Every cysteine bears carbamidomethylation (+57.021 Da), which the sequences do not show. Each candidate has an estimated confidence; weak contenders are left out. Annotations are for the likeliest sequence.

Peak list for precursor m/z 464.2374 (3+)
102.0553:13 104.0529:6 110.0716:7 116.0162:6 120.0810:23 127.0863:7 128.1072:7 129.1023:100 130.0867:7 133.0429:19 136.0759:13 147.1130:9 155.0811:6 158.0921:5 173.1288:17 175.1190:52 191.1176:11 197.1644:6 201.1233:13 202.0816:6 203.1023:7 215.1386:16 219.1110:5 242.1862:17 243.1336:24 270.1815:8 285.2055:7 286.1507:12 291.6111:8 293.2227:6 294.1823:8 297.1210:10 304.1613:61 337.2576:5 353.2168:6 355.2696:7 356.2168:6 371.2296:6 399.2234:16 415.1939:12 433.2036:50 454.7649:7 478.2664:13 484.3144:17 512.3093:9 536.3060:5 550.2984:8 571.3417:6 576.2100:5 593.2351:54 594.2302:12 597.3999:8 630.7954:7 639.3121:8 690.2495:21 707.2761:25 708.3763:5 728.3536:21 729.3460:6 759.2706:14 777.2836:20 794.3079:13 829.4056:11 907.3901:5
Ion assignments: 175.1190 = y1 +R; 304.1613 = y2 +E; 433.2036 = y3 +E; 593.2351 = y4 +C; 297.1210 = y4++; 707.2761 = y5 +N; 794.3079 = y6 +S; 907.3901 = y7 +L; 639.3121 = y10++ +KLE; 242.1862 = b2 +LK; 355.2696 = b3 +L; 484.3144 = b4 +E; 597.3999 = b5 +L; 158.0921 = y1-NH3; 286.1507 = y2-H2O; 415.1939 = y3-H2O; 576.2100 = y4-NH3; 690.2495 = y5-NH3; 777.2836 = y6-NH3; 630.7954 = y10-NH3++; 337.2576 = b3-H2O; 173.1288 = int. LS-CO; 201.1233 = int. LS; 202.0816 = int. SN; 215.1386 = int. LE-CO; 243.1336 = int. LE; 353.2168 = int. KLE-H2O; 356.2168 = int. LEL; 371.2296 = int. KLE; 102.0553 = imm(E); 133.0429 = imm(C(cam))
Putative IDs:
#1 LKLELSNCEER - 99%
Modifications: only the fixed ones
Matched intensity: 58%
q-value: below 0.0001
Protein match: Ubiquinol-cytochrome C reductase hinge domain-containing protein (NEMVEDRAFT_v1g243558, A7S8G0)
Position in protein: 59-69
Measured neutral mass: 1389.690 Da
Order not shown by the fragments: none

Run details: The analysed material came from Nematostella vectensis. Digestion of the proteins employed trypsin. Instrument and fragmentation method: Q Exactive, HCD.